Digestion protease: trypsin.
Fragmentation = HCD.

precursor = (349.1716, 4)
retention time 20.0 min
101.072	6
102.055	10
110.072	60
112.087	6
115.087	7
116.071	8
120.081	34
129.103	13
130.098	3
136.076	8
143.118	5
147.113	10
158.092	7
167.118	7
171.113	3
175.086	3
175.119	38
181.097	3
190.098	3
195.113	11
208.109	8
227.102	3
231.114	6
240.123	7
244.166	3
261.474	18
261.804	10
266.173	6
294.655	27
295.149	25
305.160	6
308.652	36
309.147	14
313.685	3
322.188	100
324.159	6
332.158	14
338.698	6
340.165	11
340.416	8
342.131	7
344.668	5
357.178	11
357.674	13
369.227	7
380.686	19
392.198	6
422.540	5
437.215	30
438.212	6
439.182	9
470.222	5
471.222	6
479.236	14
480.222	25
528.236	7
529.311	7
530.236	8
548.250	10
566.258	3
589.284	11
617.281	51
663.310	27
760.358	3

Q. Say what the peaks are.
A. 175.119 y1, 322.188 y2, 437.215 y3, 566.258 y4, 663.310 y5, 332.158 y5 2+, 760.358 y6, 380.686 y6 2+, 422.540 y10 3+, 479.236 b8 2+, 158.092 y1-NH3, 305.160 y2-NH3, 548.250 y4-H2O, 208.109 b2-H2O, 480.222 b4-NH3, 240.123 b4-H2O 2+, 617.281 b5-NH3, 308.652 b5-H2O 2+, 309.147 b5-NH3 2+, 357.178 b6-H2O 2+, 357.674 b6-NH3 2+, 470.222 b8-H2O 2+, 528.236 b9-NH3 2+, 101.072 a1, 344.668 p-H2O 4+, 167.118 int. PP-CO, 195.113 int. PP, 227.102 int. PE, 324.159 int. PPE, 342.131 int. PED, 439.182 int. PPED, 102.055 imm. E, 110.072 imm. H, 112.087 imm. R-NH3, 120.081 imm. F

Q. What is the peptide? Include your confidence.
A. QPDRHPPEDFR (confident)